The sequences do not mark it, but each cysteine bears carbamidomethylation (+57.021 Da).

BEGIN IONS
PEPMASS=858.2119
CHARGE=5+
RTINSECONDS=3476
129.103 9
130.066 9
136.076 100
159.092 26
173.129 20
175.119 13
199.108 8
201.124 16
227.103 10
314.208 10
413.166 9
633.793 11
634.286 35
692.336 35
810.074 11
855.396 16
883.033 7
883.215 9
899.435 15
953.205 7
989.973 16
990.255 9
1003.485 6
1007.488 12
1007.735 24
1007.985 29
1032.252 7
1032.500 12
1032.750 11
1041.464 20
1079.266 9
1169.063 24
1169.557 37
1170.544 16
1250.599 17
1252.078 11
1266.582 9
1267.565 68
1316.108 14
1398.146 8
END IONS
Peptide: CNSIKVEGGTWAVYERPNFAGYMYILPQ[Deamidated]GEYPEYQR, 65%; else CNSIKVEGGTWAVYERPNFAGYMYILPQGEYPEYQR selected as M+1, 20%
Identified fragments (best match): 175.119 [y1]; 692.336 [y5]; 855.396 [y6]; 1041.464 [y8]; 1267.565 [y10]; 634.286 [y10^2]; 1170.544 [y19^2]; 1169.063 [b21^2]; 1250.599 [b22^2]; 1316.108 [b23^2]; 1007.488 [b26^3]; 173.129 [int. SI-CO]; 199.108 [int. PQ[Deamidated]-CO]; 201.124 [int. SI]; 227.103 [int. PQ[Deamidated]]; 413.166 [int. PQ[Deamidated]GE]; 136.076 [immonium Y]; 159.092 [immonium W]; 1169.557 [b21^2 M+1]

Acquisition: The biological material was derived from Homo sapiens. Digestion: trypsin. The measurements used Q Exactive as the mass spectrometer and HCD for fragmentation.